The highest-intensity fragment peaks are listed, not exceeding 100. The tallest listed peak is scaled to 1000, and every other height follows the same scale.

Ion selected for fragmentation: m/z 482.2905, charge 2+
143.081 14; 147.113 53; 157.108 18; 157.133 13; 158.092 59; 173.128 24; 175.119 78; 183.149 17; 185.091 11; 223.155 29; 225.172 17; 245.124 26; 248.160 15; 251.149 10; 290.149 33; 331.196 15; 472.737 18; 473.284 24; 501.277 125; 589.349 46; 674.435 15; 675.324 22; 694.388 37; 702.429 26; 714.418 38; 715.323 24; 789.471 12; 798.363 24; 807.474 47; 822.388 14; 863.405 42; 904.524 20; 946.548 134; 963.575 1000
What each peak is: 175.119 (y1); 694.388 (y6); 807.474 (y7); 589.349 (b5); 702.429 (b6); 789.471 (b7); 157.108 (y1-H2O); 158.092 (y1-NH3); 245.124 (y2-NH3); 674.435 (a6); 473.284 (p-H2O 2+); 963.575 (p)
Rank 1: RIVYGISR (0.99)
Mods: none | Elemental formula: C43H74N14O11 | Calculated mass: 962.5661 Da | Precursor error: +0.3 ppm | Matched intensity: 66% | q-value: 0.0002 | Precursor neutral mass: 962.566 Da

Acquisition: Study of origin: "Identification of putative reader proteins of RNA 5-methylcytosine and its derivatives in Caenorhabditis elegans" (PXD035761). Organism: Caenorhabditis elegans. RNA pulldown study to find proteins that read 5-methylcytosine (m5C) and its oxidised derivatives (hm5C, hm5Cm, f5C) in C. elegans. Biotinylated RNA baits carrying modified cytosines in single-strand, double-strand and loop contexts were incubated with whole-worm lysates from gravid adults, with beads-only and unmodified-C baits as controls, in biological triplicate. Experimental condition: material: whole worm lysate, RNA bait pulldown; time: gravid adult; medium: NGM plates with E. coli HB101. Digestion was done with trypsin. Measured on Q Exactive. Where isotope peaks gave a fragment's charge, it was converted to its singly charged m/z.